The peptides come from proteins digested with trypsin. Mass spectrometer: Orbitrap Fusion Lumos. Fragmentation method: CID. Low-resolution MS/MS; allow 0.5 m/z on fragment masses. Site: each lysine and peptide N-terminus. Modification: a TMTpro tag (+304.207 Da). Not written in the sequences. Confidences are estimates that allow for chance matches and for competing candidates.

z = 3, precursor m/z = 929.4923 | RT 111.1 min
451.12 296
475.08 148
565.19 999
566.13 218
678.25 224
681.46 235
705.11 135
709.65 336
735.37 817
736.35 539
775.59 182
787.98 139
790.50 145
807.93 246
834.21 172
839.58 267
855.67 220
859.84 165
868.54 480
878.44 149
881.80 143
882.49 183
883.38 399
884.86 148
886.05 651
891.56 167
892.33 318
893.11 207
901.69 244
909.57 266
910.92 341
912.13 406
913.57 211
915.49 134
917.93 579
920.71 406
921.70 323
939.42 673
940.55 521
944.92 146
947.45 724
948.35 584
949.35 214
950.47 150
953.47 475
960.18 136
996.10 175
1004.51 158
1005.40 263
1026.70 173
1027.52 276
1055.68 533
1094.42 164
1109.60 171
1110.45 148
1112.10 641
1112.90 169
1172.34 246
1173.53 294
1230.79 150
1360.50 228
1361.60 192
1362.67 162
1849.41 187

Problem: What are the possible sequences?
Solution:
#1 GIGMGNIGPAGMGMEGIGFGINK [99%]

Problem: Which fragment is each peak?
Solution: {"y2": 565.19, "y4": 735.37, "b7": 947.45, "y6": 939.42, "y16^2": 920.71, "b13^2": 709.65, "y15^2": 892.33, "y1": 451.12, "b15^2": 839.58, "y13^2": 807.93, "b12": 1360.50, "y3": 678.25, "y2 13C": 566.13, "b12 13C": 1361.60, "y5": 882.49, "b19^2": 1026.70, "b6 or y14-H2O^2": 834.21, "y8": 1109.60, "b8": 1004.51, "y8 13C": 1110.45, "b2": 475.08, "b17-H2O^2": 915.49}

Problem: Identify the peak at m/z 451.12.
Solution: m/z 451.12 corresponds to y1, i.e. the last residue (K), charge 1+.